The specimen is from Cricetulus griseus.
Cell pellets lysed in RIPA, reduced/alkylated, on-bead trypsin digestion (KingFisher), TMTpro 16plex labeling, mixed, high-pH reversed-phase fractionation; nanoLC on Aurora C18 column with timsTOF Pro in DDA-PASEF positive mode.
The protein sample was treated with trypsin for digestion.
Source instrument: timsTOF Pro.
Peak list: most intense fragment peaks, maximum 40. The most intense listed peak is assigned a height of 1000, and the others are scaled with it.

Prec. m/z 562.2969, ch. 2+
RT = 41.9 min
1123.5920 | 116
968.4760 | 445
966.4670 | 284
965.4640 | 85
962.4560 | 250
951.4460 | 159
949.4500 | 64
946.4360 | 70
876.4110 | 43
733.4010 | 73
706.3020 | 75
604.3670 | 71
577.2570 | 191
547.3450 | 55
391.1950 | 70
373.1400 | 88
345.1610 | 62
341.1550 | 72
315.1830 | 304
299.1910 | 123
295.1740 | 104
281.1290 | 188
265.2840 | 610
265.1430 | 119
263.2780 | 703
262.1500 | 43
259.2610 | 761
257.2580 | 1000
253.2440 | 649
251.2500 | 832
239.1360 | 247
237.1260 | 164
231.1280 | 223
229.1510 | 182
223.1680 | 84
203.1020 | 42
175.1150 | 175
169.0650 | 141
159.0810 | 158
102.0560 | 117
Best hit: [TMTpro]-LEGEESR 80%
Observed mass: 1122.579 Da
Identified fragments: [(262.1500, "y2"), (391.1950, "y3"), (577.2570, "y5"), (706.3020, "y6"), (547.3450, "b2"), (604.3670, "b3"), (733.4010, "b4"), (1123.5920, "precursor"), (102.0560, "imm. E")]